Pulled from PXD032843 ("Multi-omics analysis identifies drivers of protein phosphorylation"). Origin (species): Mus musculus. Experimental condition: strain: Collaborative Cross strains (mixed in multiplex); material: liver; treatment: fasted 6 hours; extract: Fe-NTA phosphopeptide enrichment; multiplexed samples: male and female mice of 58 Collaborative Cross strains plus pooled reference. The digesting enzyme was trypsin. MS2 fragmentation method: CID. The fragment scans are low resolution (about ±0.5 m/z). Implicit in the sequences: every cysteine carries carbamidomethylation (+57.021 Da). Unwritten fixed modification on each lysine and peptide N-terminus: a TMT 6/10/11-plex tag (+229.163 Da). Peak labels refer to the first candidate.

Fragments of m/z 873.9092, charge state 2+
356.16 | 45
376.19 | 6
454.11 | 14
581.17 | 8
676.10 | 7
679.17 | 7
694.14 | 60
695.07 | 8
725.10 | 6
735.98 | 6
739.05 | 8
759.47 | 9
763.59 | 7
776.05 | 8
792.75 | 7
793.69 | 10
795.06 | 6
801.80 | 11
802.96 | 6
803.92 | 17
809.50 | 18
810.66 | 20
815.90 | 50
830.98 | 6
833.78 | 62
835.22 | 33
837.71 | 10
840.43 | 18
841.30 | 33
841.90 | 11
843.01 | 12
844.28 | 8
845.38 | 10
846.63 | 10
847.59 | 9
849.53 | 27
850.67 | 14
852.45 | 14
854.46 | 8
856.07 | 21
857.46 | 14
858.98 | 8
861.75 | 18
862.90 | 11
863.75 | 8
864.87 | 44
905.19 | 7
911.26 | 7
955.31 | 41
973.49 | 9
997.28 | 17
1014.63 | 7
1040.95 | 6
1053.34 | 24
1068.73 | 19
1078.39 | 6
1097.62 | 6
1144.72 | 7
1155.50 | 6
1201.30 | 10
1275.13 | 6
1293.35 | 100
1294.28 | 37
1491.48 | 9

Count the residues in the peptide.
It has 14 residues.

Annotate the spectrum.
694.14 [y6] | 809.50 [y7] | 997.28 [y9] | 1293.35 [y12] | 454.11 [b2] | 679.17 [b4] | 1053.34 [b8] | 356.16 [b2-H3PO4] | 840.43 [b7-H3PO4] | 955.31 [b8-H3PO4] | 1155.50 [b10-H3PO4] | 864.87 [p-H2O(2+)] | 695.07 [y6 M+1] | 1294.28 [y12 M+1]

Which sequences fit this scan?
GS[+79.9663]PQAGMDLSFATR
Confidence in the match: 0.99

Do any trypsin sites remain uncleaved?
None were missed.

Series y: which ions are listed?
y6, y7, y9 and y12.

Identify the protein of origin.
Beta-1-syntrophin (Sntb1, Q99L88), residues 387 to 400.

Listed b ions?
b2, b4 and b8.